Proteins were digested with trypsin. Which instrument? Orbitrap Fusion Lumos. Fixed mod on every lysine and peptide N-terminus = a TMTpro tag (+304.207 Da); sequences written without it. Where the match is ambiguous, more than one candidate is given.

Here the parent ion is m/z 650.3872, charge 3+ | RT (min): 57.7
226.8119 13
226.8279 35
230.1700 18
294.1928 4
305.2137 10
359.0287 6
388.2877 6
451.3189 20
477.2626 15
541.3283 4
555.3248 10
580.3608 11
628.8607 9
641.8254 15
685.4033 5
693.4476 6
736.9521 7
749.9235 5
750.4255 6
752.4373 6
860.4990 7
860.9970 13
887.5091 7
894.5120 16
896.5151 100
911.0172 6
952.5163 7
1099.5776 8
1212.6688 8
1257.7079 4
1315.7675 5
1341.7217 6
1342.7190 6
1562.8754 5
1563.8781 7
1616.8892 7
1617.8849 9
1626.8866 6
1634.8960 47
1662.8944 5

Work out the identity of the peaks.
451.3189 y1 | 580.3608 y2 | 693.4476 y3 | 736.9521 y7²⁺ | 477.2626 b2 | 555.3248 b5²⁺ | 628.8607 b6²⁺ | 685.4033 b7²⁺ | 749.9235 b8²⁺ | 305.2137 cleaved tag | 750.4255 b8²⁺ isotope

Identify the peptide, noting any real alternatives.
- GDKAEFIEK [0.99]

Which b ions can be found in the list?
b2, b5, b6, b7 and b8.

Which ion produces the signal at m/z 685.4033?
The ion at m/z 685.4033 is b7²⁺, corresponding to the first 7 residues (GDKAEFI), charge 2+.

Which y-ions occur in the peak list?
y1, y2, y3 and y7.